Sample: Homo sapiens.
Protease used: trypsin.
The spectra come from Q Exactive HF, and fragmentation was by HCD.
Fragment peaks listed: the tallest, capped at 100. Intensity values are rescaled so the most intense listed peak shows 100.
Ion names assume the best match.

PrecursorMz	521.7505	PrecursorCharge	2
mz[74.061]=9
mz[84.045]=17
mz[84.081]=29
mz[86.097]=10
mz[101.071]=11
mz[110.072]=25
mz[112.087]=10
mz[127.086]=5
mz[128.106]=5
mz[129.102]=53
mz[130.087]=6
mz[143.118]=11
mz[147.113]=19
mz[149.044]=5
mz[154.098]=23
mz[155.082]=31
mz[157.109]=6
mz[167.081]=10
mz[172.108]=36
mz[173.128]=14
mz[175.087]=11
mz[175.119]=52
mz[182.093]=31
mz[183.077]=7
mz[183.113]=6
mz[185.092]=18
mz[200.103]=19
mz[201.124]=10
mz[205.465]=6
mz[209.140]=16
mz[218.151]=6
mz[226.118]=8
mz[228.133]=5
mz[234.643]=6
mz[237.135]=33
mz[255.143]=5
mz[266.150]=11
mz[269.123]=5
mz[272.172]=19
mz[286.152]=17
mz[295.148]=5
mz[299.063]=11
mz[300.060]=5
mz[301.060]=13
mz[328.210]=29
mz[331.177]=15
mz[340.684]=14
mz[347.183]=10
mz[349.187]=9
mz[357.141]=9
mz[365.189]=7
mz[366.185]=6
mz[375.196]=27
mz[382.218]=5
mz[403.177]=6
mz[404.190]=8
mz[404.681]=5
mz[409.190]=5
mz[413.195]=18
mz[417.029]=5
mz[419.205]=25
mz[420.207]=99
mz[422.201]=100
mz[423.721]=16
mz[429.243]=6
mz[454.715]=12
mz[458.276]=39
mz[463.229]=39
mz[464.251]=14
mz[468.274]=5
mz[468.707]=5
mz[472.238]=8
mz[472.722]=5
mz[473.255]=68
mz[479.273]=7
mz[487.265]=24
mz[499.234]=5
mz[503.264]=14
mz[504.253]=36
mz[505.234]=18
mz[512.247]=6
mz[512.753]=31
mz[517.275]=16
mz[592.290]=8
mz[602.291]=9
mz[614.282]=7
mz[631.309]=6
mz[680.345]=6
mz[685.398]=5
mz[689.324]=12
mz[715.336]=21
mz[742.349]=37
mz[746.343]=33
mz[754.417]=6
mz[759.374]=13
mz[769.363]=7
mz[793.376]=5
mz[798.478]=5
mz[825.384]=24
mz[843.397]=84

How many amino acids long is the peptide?
Peptide length = 10 residues.

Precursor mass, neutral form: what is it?
(m/z − 1.00728) × 2 = 1041.486 Da.

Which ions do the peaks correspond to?
422.201 is y8++; 843.397 is y8+; 175.119 is y1+; 172.108 is a2+; 746.343 is y7+; 182.093 is b2-H2O+; 487.265 is y4+; 825.384 is y8-H2O+; 200.103 is b2+; 272.172 is y2+; 413.195 is y8-H2O++; 84.045 is immonium Q-NH3; 689.324 is y6+; 101.071 is a1+; 112.087 is immonium R-NH3; 357.141 is internal-PGSD; 602.291 is y5+; 226.118 is internal-APG; 183.077 is b2-NH3+; 157.109 is y1-H2O+; 382.218 is y3-H2O+; 255.143 is y2-NH3+

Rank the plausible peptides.
QAPGSDSQPR
Reliability: 0.99

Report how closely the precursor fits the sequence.
theoretical_mz=521.7492; error=+2.4 ppm.